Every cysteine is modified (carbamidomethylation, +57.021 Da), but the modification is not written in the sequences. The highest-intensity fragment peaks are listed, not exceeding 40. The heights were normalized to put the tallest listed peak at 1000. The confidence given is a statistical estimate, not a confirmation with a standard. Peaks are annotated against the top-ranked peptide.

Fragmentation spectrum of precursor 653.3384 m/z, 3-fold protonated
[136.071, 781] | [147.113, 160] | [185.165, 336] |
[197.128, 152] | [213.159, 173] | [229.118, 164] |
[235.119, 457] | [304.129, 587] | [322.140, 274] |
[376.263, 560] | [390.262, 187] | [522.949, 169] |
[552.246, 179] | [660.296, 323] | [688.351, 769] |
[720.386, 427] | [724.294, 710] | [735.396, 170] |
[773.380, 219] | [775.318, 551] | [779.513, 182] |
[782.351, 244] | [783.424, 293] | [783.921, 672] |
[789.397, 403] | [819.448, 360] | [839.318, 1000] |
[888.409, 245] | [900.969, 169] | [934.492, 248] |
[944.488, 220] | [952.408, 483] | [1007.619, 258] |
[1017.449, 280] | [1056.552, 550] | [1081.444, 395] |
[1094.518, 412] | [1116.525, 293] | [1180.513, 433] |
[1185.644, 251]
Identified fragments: y1 147.113; b3-H2O 304.129; b3 322.140; y6 688.351; y14++ 783.424; y7 789.397; y10 1056.552
First choice: ASYAPHFKGPITPEESVK
Certainty: fairly confident, 90%
Theoretical neutral mass: 1956.9945 Da
Error: -0.6 ppm
Explained intensity: 21%
Backbone bonds with an ion: 6 of 17
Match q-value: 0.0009
Protein: Short chain dehydrogenase (SMACR_01191, A0A8S8ZXZ9)
Protein positions: 226-243
Organism: Sordaria macrospora
Precursor neutral mass: 1956.993 Da
Stretches of unproven order: A1-Y3, P5-K8, G9-I11, P13-V17

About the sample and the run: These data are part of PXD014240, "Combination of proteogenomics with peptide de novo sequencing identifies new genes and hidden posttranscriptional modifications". The origin of the sample is Sordaria macrospora. Sample conditions: strain: R19027 (wild type); genotype: wild type; genome: PRJNA391581; material: mycelium; time: 7 days; medium: BMM liquid medium; method: trypsin digestion, pH 8. Protease: trypsin.